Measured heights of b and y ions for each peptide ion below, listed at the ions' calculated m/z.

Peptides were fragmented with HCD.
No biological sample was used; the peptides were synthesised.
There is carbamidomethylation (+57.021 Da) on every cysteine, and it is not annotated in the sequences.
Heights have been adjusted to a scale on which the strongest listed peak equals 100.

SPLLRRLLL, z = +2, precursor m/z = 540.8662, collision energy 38
132.102 42 y1
185.092 100 b2
245.186 42 y2
298.176 58 b3
362.235 100 b6++
392.282 17 y6++
411.260 8 b4
418.777 42 b7++
475.319 67 b8++
497.350 58 y8++
514.371 42 y4
567.361 17 b5
670.472 8 y5
783.556 8 y6
896.640 8 y7

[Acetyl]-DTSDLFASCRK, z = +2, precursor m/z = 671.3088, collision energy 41
147.113 17 y1
259.092 63 b2
303.214 12 y2
311.160 4 y5++
346.124 8 b3
384.695 10 y6++
441.237 6 y7++
461.151 16 b4
463.245 14 y3
542.266 3 y9++
550.277 52 y4
574.235 4 b5
621.314 100 y5
768.382 96 y6
881.466 40 y7
996.493 22 y8
1083.525 15 y9

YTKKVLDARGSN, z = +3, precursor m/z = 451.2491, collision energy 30
133.061 20 y1
265.118 13 b2
367.234 9 b6++
424.747 9 b7++
480.267 31 y9++
504.252 56 y5
521.308 11 b4
544.315 56 y10++
594.838 71 y11++
610.343 18 b11++
619.279 100 y6
732.363 44 y7
831.432 36 y8
959.527 18 y9

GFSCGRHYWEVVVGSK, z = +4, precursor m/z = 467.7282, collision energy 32
147.113 35 y1
195.621 6 y4++
205.097 6 b2
234.145 20 y2
291.166 53 y3
390.235 62 y4
483.206 10 b8++
489.303 21 y5
526.261 3 y13+++
555.272 18 y14+++
576.246 17 b9++
588.372 7 y6
640.767 100 b10++
690.301 35 b11++
708.873 3 y12++
717.414 10 y7
739.835 4 b12++
788.888 2 y13++
802.341 6 b7
903.493 3 y8
965.405 7 b8

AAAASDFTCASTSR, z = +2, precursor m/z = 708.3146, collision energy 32
143.081 57 b2
175.119 6 y1
214.119 80 b3
262.151 6 y2
285.156 12 b4
363.199 7 y3
372.188 3 b5
391.677 2 y7++
450.231 19 y4
465.211 2 y8++
487.215 3 b6
521.268 19 y5
681.298 41 y6
782.346 63 y7
929.415 60 y8
1044.442 51 y9
1131.474 100 y10
1202.511 37 y11
1273.548 18 y12

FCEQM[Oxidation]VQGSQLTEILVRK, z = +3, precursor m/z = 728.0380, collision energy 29
147.113 19 y1
303.214 25 y2
308.106 77 b2
314.729 6 y5++
379.250 5 y6++
402.282 20 y3
429.774 15 y7++
437.149 24 b3
486.316 11 y8++
515.366 53 y4
550.345 7 y9++
565.208 18 b4
593.861 6 y10++
622.372 34 y11++
628.450 39 y5
686.401 38 y12++
712.243 25 b5
735.936 38 y13++
757.493 43 y6
809.453 40 y14++
811.311 18 b6
858.541 100 y7
873.483 35 y15++
938.004 80 y16++
939.370 11 b7
971.625 37 y8
996.391 5 b8
1018.019 13 y17++
1099.683 17 y9
1186.715 5 y10
1211.482 7 b10
1243.737 41 y11
1324.566 5 b11
1371.795 18 y12

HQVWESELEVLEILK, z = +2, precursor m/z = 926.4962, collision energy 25
147.113 10 y1
260.197 19 y2
266.125 100 b2
365.193 49 b3
373.281 12 y3
502.324 14 y4
551.273 14 b4
569.762 7 b9++
615.408 12 y5
619.296 28 b10++
675.838 26 b11++
680.315 23 b5
714.476 8 y6
740.359 34 b12++
767.347 2 b6
796.901 13 b13++
843.519 10 y7
853.443 5 b14++
857.967 25 y14++
956.603 12 y8
1009.474 6 b8
1085.645 7 y9
1138.516 16 b9
1172.677 31 y10
1237.585 20 b10
1301.720 23 y11
1350.669 10 b11
1479.711 19 b12
1487.799 74 y12
1586.868 98 y13
1592.796 13 b13
1705.880 7 b14
1714.926 11 y14

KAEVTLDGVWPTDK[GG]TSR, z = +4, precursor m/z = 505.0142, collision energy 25
175.119 2 y1
200.139 2 b2
262.151 2 y2
265.153 2 b5++
303.172 1 y4++
329.182 8 b3
360.685 2 y5++
363.199 5 y3
368.853 6 y8+++
379.208 3 b7++
407.719 3 b8++
411.209 4 y6++
428.250 20 b4
459.736 85 y7++
529.298 47 b5
550.293 3 b10++
552.775 100 y8++
602.309 3 y9++
605.337 5 y4
630.318 18 y16+++
630.820 11 y10++
642.382 16 b6
688.334 19 y11++
720.363 6 y5
744.876 3 y12++
757.409 4 b7
814.430 18 b8
821.411 9 y6
913.499 9 b9
918.464 52 y7
1104.543 6 y8